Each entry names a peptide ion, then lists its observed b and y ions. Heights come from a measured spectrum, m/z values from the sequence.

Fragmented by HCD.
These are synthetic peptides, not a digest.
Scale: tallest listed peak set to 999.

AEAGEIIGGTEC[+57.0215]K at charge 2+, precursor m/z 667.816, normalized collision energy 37
147.113; 61 (y1) / 201.087; 734 (b2) / 272.124; 115 (b3) / 307.143; 565 (y2) / 329.146; 100 (b4)
436.186; 100 (y3) / 458.188; 118 (b5) / 537.234; 105 (y4) / 571.272; 44 (b6) / 594.255; 214 (y5)
651.277; 999 (y6) / 764.361; 673 (y7) / 877.445; 259 (y8) / 1006.487; 48 (y9) / 1063.509; 138 (y10)
1134.546; 142 (y11)

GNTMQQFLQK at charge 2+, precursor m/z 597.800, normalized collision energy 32
147.113; 999 (y1) / 172.072; 432 (b2) / 273.119; 463 (b3) / 275.171; 354 (y2) / 388.255; 416 (y3)
535.324; 363 (y4) / 663.382; 490 (y5) / 791.441; 788 (y6) / 922.482; 465 (y7) / 1023.529; 236 (y8)

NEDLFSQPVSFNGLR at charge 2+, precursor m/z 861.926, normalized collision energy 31
175.119; 47 (y1) / 244.093; 298 (b2) / 345.224; 38 (y3) / 359.120; 457 (b3) / 459.267; 31 (y4)
472.204; 158 (b4) / 606.336; 37 (y5) / 619.272; 51 (b5) / 693.368; 129 (y6) / 706.304; 19 (b6)
792.436; 31 (y7) / 834.363; 12 (b7) / 889.489; 999 (y8) / 1017.548; 175 (y9) / 1104.580; 490 (y10)
1251.648; 341 (y11) / 1364.732; 54 (y12) / 1479.759; 52 (y13)

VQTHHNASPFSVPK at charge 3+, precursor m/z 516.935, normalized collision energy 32
147.113; 122 (y1) / 228.134; 199 (b2) / 244.166; 999 (y2) / 302.154; 18 (b5^2+) / 329.182; 23 (b3)
337.697; 222 (y6^2+) / 343.234; 49 (y3) / 359.175; 170 (b6^2+) / 394.694; 210 (b7^2+) / 430.266; 67 (y4)
438.210; 176 (b8^2+) / 466.241; 28 (b4) / 486.736; 42 (b9^2+) / 542.283; 155 (y10^2+) / 560.270; 35 (b10^2+)
577.334; 70 (y5) / 603.300; 60 (b5) / 603.786; 56 (b11^2+) / 610.812; 80 (y11^2+) / 653.320; 19 (b12^2+)
661.336; 223 (y12^2+) / 674.387; 346 (y6) / 717.343; 124 (b6) / 725.365; 94 (y13^2+) / 761.419; 100 (y7)
788.380; 51 (b7) / 832.456; 59 (y8) / 875.412; 127 (b8) / 946.499; 86 (y9) / 1083.558; 81 (y10)
1206.565; 23 (b11)

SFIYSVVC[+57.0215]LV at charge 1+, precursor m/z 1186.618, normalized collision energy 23
697.356; 650 (b6) / 796.424; 999 (b7) / 956.455; 564 (b8) / 1069.539; 759 (b9)

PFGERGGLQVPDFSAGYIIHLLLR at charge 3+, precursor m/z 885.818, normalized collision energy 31
175.119; 438 (y1) / 245.128; 211 (b2) / 288.203; 80 (y2) / 326.219; 125 (y5^2+) / 382.761; 78 (y6^2+)
401.287; 148 (y3) / 439.303; 92 (y7^2+) / 471.743; 800 (b9^2+) / 514.371; 242 (y4) / 521.277; 186 (b10^2+)
549.345; 86 (y9^2+) / 587.294; 72 (b5) / 627.317; 202 (b12^2+) / 628.380; 83 (y11^2+) / 651.430; 629 (y5)
700.852; 97 (b13^2+) / 701.914; 92 (y12^2+) / 744.367; 100 (b14^2+) / 764.514; 561 (y6) / 807.954; 265 (y14^2+)
814.421; 241 (b8) / 857.488; 69 (y15^2+) / 877.598; 337 (y7) / 889.928; 102 (b17^2+) / 942.479; 728 (b9)
1040.661; 264 (y8) / 1041.548; 999 (b10) / 1097.683; 657 (y9) / 1168.720; 368 (y10) / 1253.627; 317 (b12)
1255.752; 360 (y11) / 1402.821; 165 (y12) / 1517.848; 156 (y13) / 1614.900; 421 (y14)

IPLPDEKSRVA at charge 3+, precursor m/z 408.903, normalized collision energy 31
189.123; 31 (y2) / 211.144; 230 (b2) / 280.679; 40 (y5^2+) / 345.201; 54 (y6^2+) / 402.714; 104 (y7^2+)
432.257; 301 (y4) / 451.241; 999 (y8^2+) / 507.783; 158 (y9^2+) / 556.309; 39 (y10^2+) / 560.352; 150 (y5)
689.394; 309 (y6) / 804.421; 261 (y7) / 901.474; 703 (y8)